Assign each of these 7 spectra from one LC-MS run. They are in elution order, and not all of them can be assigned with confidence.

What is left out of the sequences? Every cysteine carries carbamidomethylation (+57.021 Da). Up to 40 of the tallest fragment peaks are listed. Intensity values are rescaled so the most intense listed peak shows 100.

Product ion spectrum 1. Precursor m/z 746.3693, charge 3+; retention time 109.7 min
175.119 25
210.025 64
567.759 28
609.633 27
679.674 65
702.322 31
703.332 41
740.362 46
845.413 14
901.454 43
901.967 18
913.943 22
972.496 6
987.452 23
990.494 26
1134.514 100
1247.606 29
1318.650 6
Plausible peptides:
1) EAPLHASNVAIFN[Ammonia-loss]GETNKADR (20%)
2) EAPLHASNVAIFNGETN[Ammonia-loss]KADR (20%)
Too few site-determining ions to place the modification firmly.
What each peak is (best match):
y(1)	175.12
y(9)	987.45
y(10)	1134.51
y(10)++	567.76
y(11)	1247.61
y(12)	1318.65
y(16)++	845.41
y(17)++	913.94
y(19)+++	679.67
b(10)	990.49
b(9)-H2O	901.45
b(10)-H2O	972.50
prec-H2O+++	740.36

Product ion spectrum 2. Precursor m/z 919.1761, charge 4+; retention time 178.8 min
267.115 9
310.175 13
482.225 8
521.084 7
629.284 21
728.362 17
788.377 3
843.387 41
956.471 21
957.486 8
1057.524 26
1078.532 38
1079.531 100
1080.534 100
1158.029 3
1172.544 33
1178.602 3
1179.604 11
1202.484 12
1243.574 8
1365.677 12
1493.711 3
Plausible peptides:
1) YMYTHYDLDLDSKGKGDIAGANADTLDVFGDYK with an M+2 precursor (75%)
2) YMYTHYDLDLDSKGKGDIAGAN[Deamidated]ADTLDVFGDYK with an M+1 precursor (10%)
The extra dalton could be deamidation or an isotope peak.
What each peak is (best match):
y(2)	310.18
y(4)	482.23
y(5)	629.28
y(6)	728.36
y(7)	843.39
y(8)	956.47
y(9)	1057.52
y(10)	1172.54
y(11)	1243.57
b(9)	1202.48
b(21)++	1158.03
a(2)	267.12

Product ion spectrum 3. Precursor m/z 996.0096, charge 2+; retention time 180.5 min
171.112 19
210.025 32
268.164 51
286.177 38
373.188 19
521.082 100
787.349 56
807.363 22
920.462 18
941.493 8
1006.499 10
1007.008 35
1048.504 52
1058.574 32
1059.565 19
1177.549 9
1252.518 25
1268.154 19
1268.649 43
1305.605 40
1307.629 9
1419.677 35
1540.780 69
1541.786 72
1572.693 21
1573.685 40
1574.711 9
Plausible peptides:
1) LEQSLIQEGALGDELSMR with an M+2 precursor (90%)
Mods: none; Monoisotopic mass: 1987.9885 Da; Bond coverage: 4 of 17; Order not shown by the fragments: L1-I6, G9-L11, G12-R18
What each peak is:
y(7)	807.36
y(10)	1048.50
y(11)	1177.55
y(12)	1305.61
b(8)	941.49

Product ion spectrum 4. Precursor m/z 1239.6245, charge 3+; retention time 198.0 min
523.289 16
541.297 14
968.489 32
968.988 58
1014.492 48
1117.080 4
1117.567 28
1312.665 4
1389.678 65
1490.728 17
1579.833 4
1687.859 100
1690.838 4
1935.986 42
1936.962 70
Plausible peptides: no reliable match

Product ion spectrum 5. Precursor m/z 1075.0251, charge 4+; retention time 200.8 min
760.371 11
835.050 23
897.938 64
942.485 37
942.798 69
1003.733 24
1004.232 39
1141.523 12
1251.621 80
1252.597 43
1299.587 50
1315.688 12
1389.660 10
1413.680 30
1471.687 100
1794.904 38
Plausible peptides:
1) AMTSDPENRVPHLAFQPDSLSAHPILPIEACESAYYLR with an M+1 precursor (60%)
What each peak is:
y(12)	1471.69
y(15)	1794.90
y(22)++	1251.62
b(14)++	760.37
b(16)++	897.94
b(26)+++	942.49

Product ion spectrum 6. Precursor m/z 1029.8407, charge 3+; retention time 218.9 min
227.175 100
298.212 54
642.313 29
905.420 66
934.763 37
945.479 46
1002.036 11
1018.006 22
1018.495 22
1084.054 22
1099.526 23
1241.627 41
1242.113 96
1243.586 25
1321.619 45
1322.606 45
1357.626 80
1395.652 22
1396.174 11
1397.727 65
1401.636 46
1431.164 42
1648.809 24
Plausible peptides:
1) LLAFCSNDYLGLANHPEVIAAWQAGAER with an M+1 precursor (45%)
2) LLAFCSN[Deamidated]DYLGLANHPEVIAAWQAGAER (30%)
The extra dalton could be deamidation or an isotope peak.
What each peak is (best match):
y(13)	1397.73
y(15)	1648.81
y(18)++	945.48
y(19)++	1002.04
y(23)++	1241.63
y(24)++	1321.62
b(2)	227.18
b(3)	298.21
y(12)-NH3++	642.31

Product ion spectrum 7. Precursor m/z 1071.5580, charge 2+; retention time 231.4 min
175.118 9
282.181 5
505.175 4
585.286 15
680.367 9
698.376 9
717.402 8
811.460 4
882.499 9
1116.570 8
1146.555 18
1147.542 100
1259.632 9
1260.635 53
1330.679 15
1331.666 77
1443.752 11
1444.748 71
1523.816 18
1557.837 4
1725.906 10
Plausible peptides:
1) LTDSPAILAIGEQ[Deamidated]DLGLQMR (75%)
2) LTDSPAILAIGEQDLGLQ[Deamidated]MR (10%)
Too few site-determining ions to place the modification firmly.
What each peak is (best match):
y(1)	175.12
y(6)	717.40
y(10)	1147.54
y(11)	1260.64
y(12)	1331.67
y(13)	1444.75
y(14)	1557.84
y(16)	1725.91
b(6)	585.29
b(7)	698.38
b(8)	811.46
b(9)	882.50
b(7)-H2O	680.37
internal-PAI	282.18

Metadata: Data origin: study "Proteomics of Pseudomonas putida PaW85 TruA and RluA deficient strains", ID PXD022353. The sample was sourced from Pseudomonas putida KT2440. Cells grown in M9 glucose + casamino acids to mid-log (OD580 ~1.0); whole-cell proteome trypsin digested; label-free LC-MS/MS on Agilent 1200 nanoLC with LTQ Orbitrap XL; MaxQuant/Perseus quantification. Sample conditions: strain: PaW85 (KT2440 isogenic); material: whole cells; genotype: rluA deletion; medium: M9 glucose + casamino acids; time: mid-log phase. The proteins underwent trypsin digestion. The measurements were made on LTQ Orbitrap XL.